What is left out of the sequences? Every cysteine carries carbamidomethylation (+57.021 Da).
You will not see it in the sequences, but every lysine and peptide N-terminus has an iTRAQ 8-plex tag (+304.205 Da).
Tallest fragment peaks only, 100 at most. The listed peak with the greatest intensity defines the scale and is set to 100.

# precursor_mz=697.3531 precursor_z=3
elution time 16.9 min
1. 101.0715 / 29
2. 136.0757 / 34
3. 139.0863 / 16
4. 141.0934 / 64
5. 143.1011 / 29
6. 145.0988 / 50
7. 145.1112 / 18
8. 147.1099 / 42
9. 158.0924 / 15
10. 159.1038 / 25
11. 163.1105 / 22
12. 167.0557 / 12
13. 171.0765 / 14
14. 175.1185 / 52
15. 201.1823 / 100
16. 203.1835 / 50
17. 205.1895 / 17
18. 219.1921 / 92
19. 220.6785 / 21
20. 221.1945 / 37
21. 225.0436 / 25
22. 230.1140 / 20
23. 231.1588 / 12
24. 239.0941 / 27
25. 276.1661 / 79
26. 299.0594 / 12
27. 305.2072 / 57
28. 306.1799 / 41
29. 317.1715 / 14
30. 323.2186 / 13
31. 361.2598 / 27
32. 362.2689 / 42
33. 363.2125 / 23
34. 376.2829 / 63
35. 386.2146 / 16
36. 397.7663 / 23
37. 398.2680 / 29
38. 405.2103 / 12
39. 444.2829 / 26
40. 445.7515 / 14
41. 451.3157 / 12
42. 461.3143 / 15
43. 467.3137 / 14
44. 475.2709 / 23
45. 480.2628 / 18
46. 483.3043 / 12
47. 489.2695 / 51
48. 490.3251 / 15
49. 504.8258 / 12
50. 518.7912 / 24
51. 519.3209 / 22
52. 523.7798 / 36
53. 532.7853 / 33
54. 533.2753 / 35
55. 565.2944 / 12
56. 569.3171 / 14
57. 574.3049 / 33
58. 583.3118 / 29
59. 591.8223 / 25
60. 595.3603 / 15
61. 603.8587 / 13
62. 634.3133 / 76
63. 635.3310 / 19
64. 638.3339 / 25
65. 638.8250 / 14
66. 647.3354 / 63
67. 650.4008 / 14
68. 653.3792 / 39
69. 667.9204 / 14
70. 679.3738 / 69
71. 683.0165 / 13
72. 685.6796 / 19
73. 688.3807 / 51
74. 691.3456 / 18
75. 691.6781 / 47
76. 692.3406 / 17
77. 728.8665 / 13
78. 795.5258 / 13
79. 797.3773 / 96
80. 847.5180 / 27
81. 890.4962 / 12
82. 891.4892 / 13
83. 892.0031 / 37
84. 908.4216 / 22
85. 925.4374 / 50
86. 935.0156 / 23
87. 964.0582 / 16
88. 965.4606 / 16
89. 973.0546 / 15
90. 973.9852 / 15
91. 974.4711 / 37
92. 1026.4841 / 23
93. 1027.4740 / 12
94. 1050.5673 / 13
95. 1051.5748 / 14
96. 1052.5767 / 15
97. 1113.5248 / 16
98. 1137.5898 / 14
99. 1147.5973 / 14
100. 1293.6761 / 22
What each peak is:
ion	m/z
y1 +R	175.1185
y2 +T	276.1661
y3 +E	405.2103
y4 +Q	533.2753
y5 +T	634.3133
y6 +Y	797.3773
y7 +Q	925.4374
y8 +T	1026.4841
y9 +S	1113.5248
b1 +R	461.3143
b1^2+	231.1588
b6	890.4962
b6^2+	445.7515
b7^2+ +S	489.2695
b8^2+ +S	532.7853
b9^2+ +T	583.3118
b10 +Q	1293.6761
b10^2+	647.3354
b11^2+ +Y	728.8665
y1-17	158.0924
y7-17	908.4216
b7-18^2+	480.2628
b8-18^2+	523.7798
b9-18	1147.5973
b9-18^2+	574.3049
b10-18^2+	638.3339
b10-17^2+	638.8250
precursor-18^3+	691.3456
precursor-17^3+	691.6781
Q immonium	101.0715
Y immonium	136.0757
Peptide call: RPTSGSSSTQYTQETR
Probability: 0.99
PTMs: only the fixed ones; Elemental formula: C78[13C]7H140N27[15N]O33; Theoretical neutral mass: 2089.0343 Da; Precursor mass error: +1.5 ppm; Explained intensity: 36%; Bond coverage: 11 of 15; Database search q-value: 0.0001; Termini: one end was not made by the enzyme

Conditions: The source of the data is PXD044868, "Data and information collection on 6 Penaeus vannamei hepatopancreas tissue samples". The biological material was derived from Penaeus vannamei. Conditions of this sample: material: hepatopancreas; treatment: white spot syndrome virus infection; time: 12 h post infection. Proteins were proteolysed with trypsin. Data were collected on Q Exactive HF.